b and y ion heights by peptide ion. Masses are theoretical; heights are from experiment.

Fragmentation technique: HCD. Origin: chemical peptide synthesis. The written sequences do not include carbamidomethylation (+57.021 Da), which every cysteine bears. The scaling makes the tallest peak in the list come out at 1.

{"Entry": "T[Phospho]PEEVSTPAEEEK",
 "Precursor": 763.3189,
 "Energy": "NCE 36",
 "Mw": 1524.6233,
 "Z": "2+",
 "ms2": [[147.113,0.18,"y1"],[276.155,0.19,"y2"],[279.074,0.04,"b2"],[351.669,0.02,"y6++"],[405.198,0.12,"y3"],[408.117,0.02,"b3"],[534.241,0.15,"y4"],[605.278,0.06,"y5"],[672.812,0.04,"y12++"],[702.330,1.00,"y6"],[803.378,0.18,"y7"],[890.410,0.49,"y8"],[989.479,0.24,"y9"],[1118.521,0.36,"y10"],[1247.564,0.07,"y11"],[1344.617,0.05,"y12"]]}

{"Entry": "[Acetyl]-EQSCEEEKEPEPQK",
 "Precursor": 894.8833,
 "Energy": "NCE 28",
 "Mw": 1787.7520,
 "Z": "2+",
 "ms2": [[147.113,0.08,"y1"],[275.171,0.05,"y2"],[300.119,0.25,"b2"],[372.224,1.00,"y3"],[387.151,0.13,"b3"],[501.267,0.03,"y4"],[547.182,0.03,"b4"],[598.320,0.52,"y5"],[621.796,0.02,"y10++"],[676.224,0.04,"b5"],[701.811,0.09,"y11++"],[727.362,0.12,"y6"],[745.327,0.15,"y12++"],[805.267,0.06,"b6"],[809.357,0.20,"y13++"],[855.457,0.14,"y7"],[934.309,0.04,"b7"],[984.500,0.11,"y8"],[1113.542,0.12,"y9"],[1191.447,0.28,"b9"],[1242.585,0.10,"y10"],[1288.500,0.02,"b10"],[1402.615,0.07,"y11"],[1417.542,0.24,"b11"],[1489.647,0.08,"y12"],[1642.654,0.02,"b13"]]}

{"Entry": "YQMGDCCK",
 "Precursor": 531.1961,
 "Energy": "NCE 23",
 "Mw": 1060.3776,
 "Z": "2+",
 "ms2": [[147.113,0.01,"y1"],[292.129,0.64,"b2"],[307.143,0.01,"y2"],[385.635,0.01,"y6++"],[423.170,0.06,"b3"],[449.664,0.07,"y7++"],[467.174,0.04,"y3"],[582.201,0.02,"y4"],[595.218,0.01,"b5"],[639.223,0.29,"y5"],[770.263,1.00,"y6"],[898.322,0.04,"y7"]]}

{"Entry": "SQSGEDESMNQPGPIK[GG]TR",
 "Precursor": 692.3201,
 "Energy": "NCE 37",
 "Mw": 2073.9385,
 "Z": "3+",
 "ms2": [[175.119,0.07,"y1"],[216.098,0.20,"b2"],[276.167,0.08,"y2"],[303.130,0.03,"b3"],[364.724,0.07,"y5++"],[393.235,0.01,"y6++"],[441.761,0.11,"y7++"],[489.194,0.02,"b5"],[518.305,0.10,"y3"],[604.221,0.01,"b6"],[631.389,0.04,"y4"],[728.441,0.20,"y5"],[733.263,0.02,"b7"],[785.463,0.26,"y6"],[820.296,0.02,"b8"],[882.516,1.00,"y7"],[1010.574,0.05,"y8"],[1124.617,0.07,"y9"],[1255.658,0.02,"y10"],[1342.690,0.02,"y11"]]}

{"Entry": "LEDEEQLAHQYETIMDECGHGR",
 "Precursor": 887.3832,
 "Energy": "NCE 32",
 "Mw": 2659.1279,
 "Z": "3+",
 "ms2": [[175.119,0.11,"y1"],[232.140,0.15,"y2"],[243.134,0.36,"b2"],[358.161,0.16,"b3"],[369.199,0.04,"y3"],[415.664,0.04,"y7++"],[426.221,0.14,"y4"],[481.184,0.17,"y8++"],[487.203,0.05,"b4"],[537.726,0.04,"y9++"],[586.251,0.19,"y5"],[588.250,0.06,"y10++"],[597.275,0.03,"b10++"],[715.294,0.36,"y6"],[744.305,0.05,"b6"],[793.852,0.04,"b13++"],[830.321,0.62,"y7"],[866.862,0.21,"y14++"],[902.380,0.23,"y15++"],[928.426,0.04,"b8"],[958.923,0.15,"y16++"],[961.361,1.00,"y8"],[1065.485,0.10,"b9"],[1074.446,0.25,"y9"],[1087.473,0.15,"y18++"],[1175.493,0.31,"y10"],[1193.543,0.09,"b10"],[1209.508,0.41,"y20++"],[1243.515,0.09,"b21++"],[1274.029,0.07,"y21++"],[1304.536,0.14,"y11"],[1467.599,0.20,"y12"],[1595.658,0.09,"y13"]]}

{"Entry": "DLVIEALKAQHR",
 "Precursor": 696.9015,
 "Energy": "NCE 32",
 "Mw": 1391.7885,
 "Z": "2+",
 "ms2": [[175.119,0.36,"y1"],[229.118,1.00,"b2"],[312.178,0.10,"y2"],[328.187,0.97,"b3"],[376.730,0.02,"y6++"],[412.248,0.09,"y7++"],[440.236,0.13,"y3"],[441.271,0.16,"b4"],[476.770,0.24,"y8++"],[511.274,0.51,"y4"],[533.312,0.55,"y9++"],[570.313,0.14,"b5"],[582.846,0.44,"y10++"],[639.369,0.65,"y5"],[641.350,0.18,"b6"],[752.453,0.47,"y6"],[754.435,0.04,"b7"],[823.490,0.68,"y7"],[952.532,0.96,"y8"],[1065.616,0.66,"y9"],[1164.685,0.11,"y10"],[1218.684,0.03,"b11"]]}

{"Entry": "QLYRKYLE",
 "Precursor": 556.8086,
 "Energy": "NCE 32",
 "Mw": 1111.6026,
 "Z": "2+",
 "ms2": [[148.060,0.33,"y1"],[242.150,0.11,"b2"],[261.145,0.43,"y2"],[424.208,0.04,"y3"],[426.740,0.17,"b6++"],[436.237,0.07,"y6++"],[483.282,0.31,"b7++"],[492.779,0.12,"y7++"],[552.303,0.06,"y4"],[561.314,0.15,"b4"],[689.409,0.21,"b5"],[708.404,0.15,"y5"],[852.473,0.33,"b6"],[871.467,1.00,"y6"],[965.557,0.10,"b7"],[984.551,0.26,"y7"]]}

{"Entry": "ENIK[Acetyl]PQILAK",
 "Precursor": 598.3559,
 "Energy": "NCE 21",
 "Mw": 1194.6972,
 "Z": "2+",
 "ms2": [[147.113,0.03,"y1"],[218.150,0.04,"y2"],[244.093,0.08,"b2"],[331.234,0.05,"y3"],[357.177,0.05,"b3"],[420.271,0.07,"y7++"],[444.318,0.02,"y4"],[476.813,0.17,"y8++"],[527.282,0.11,"b4"],[533.835,0.03,"y9++"],[669.429,1.00,"y6"],[839.535,0.20,"y7"],[952.619,0.07,"y8"],[1049.599,0.01,"b9"]]}

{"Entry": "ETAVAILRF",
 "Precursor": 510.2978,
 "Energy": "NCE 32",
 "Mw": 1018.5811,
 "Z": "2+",
 "ms2": [[166.086,0.07,"y1"],[231.098,0.06,"b2"],[302.135,0.06,"b3"],[322.187,0.05,"y2"],[435.271,0.13,"y3"],[548.355,0.29,"y4"],[619.393,1.00,"y5"],[718.461,0.25,"y6"],[789.498,0.33,"y7"]]}

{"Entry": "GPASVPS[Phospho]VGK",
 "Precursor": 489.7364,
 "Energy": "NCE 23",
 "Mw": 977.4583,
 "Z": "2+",
 "ms2": [[147.113,0.42,"y1"],[155.081,0.52,"b2"],[204.134,0.11,"y2"],[226.119,0.58,"b3"],[313.151,0.20,"b4"],[377.181,0.17,"y7++"],[412.219,0.59,"b5"],[461.226,0.22,"y9++"],[567.254,1.00,"y5"],[666.322,0.31,"y6"],[753.354,0.55,"y7"],[824.391,0.67,"y8"]]}

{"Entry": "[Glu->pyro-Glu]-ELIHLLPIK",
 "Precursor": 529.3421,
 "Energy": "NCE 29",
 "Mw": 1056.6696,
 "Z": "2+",
 "ms2": [[147.113,0.76,"y1"],[225.123,0.01,"b2"],[260.197,0.11,"y2"],[338.207,0.02,"b3"],[351.221,0.06,"b6++"],[357.250,0.80,"y3"],[360.742,0.88,"y6++"],[399.747,0.04,"b7++"],[417.284,0.23,"y7++"],[470.334,0.39,"y4"],[475.266,0.62,"b4"],[583.418,0.39,"y5"],[588.350,0.66,"b5"],[701.434,1.00,"b6"],[720.477,0.22,"y6"],[798.487,0.10,"b7"],[833.561,0.02,"y7"],[911.571,0.29,"b8"]]}

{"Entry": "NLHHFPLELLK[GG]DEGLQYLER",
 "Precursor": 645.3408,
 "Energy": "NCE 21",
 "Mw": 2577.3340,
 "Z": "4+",
 "ms2": [[175.119,0.07,"y1"],[228.134,0.09,"b2"],[290.658,0.05,"y4++"],[304.162,0.14,"y2"],[325.164,0.09,"b5++"],[354.687,0.16,"y5++"],[373.690,0.11,"b6++"],[417.246,0.25,"y3"],[430.232,0.51,"b7++"],[439.740,0.04,"y7++"],[494.754,0.89,"b8++"],[502.252,0.13,"b4"],[504.261,0.07,"y8++"],[524.616,0.06,"b12+++"],[530.954,0.08,"y12+++"],[551.296,0.87,"b9++"],[561.775,0.13,"y9++"],[567.630,0.04,"b13+++"],[573.969,0.07,"y13+++"],[580.309,0.73,"y4"],[607.838,0.38,"b10++"],[624.332,0.35,"b15+++"],[644.014,0.60,"y15+++"],[649.320,0.40,"b5"],[667.018,0.39,"b16+++"],[682.844,0.84,"y10++"],[693.037,0.06,"y16+++"],[708.367,0.62,"y5"],[721.372,0.08,"b17+++"],[728.907,0.13,"b11++"],[738.723,0.10,"y17+++"],[739.386,1.00,"y11++"],[784.410,0.42,"y18+++"],[786.420,0.13,"b12++"],[795.928,0.59,"y12++"],[821.452,0.05,"y6"],[850.941,0.09,"b13++"],[859.457,0.15,"b7"],[860.449,0.66,"y13++"],[878.473,0.17,"y7"],[879.452,0.16,"b14++"],[916.991,0.08,"y14++"],[935.994,0.31,"b15++"],[965.518,0.06,"y15++"],[988.500,0.16,"b8"],[1000.023,0.17,"b16++"],[1101.584,0.05,"b9"],[1122.543,0.05,"y9"]]}